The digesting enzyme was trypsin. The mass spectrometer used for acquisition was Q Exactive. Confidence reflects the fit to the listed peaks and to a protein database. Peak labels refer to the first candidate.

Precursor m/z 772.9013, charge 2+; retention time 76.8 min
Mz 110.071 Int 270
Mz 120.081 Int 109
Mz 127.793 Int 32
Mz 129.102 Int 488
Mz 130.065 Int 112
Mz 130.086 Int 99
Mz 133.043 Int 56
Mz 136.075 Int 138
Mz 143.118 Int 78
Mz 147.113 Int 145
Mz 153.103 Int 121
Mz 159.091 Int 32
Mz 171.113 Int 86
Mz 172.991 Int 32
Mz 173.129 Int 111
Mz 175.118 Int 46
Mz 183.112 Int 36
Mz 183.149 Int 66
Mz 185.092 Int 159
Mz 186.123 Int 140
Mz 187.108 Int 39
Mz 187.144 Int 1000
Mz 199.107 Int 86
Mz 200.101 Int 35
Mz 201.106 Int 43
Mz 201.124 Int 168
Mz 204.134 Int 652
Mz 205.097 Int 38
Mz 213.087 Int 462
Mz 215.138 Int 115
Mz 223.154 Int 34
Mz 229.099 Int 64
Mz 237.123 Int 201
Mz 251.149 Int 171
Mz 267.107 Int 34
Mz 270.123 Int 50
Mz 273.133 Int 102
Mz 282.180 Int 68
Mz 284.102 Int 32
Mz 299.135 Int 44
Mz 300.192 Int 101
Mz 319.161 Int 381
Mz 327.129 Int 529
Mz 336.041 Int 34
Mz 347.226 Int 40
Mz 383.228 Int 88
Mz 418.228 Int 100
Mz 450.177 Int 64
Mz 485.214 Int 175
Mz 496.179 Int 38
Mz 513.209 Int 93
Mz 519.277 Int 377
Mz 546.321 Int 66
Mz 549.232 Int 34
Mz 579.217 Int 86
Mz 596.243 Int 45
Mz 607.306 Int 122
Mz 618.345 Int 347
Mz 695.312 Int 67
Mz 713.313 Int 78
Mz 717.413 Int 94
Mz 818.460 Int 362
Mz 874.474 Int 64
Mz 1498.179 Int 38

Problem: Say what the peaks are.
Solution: 147.113 -> y1, 204.134 -> y2, 319.161 -> y3, 418.228 -> y4, 519.277 -> y5, 618.345 -> y6, 717.413 -> y7, 818.460 -> y8, 215.138 -> b2, 129.102 -> y1-18, 130.086 -> y1-17, 186.123 -> y2-18, 187.108 -> y2-17, 187.144 -> a2, 173.129 -> internal-TV-28, 183.112 -> internal-TV-18, 185.092 -> internal-PD-28, 201.124 -> internal-TV, 213.087 -> internal-PD, 282.180 -> internal-TVV-18, 300.192 -> internal-TVV, 327.129 -> internal-PDN, 513.209 -> internal-PDNW, 159.091 -> immonium W

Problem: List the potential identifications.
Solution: {"TLPDNWTVVTVDGK": 0.99}

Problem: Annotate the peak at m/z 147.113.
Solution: m/z 147.113 is y1: the last residue (K), charge 1+.

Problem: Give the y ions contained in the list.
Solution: y1, y2, y3, y4, y5, y6, y7 and y8.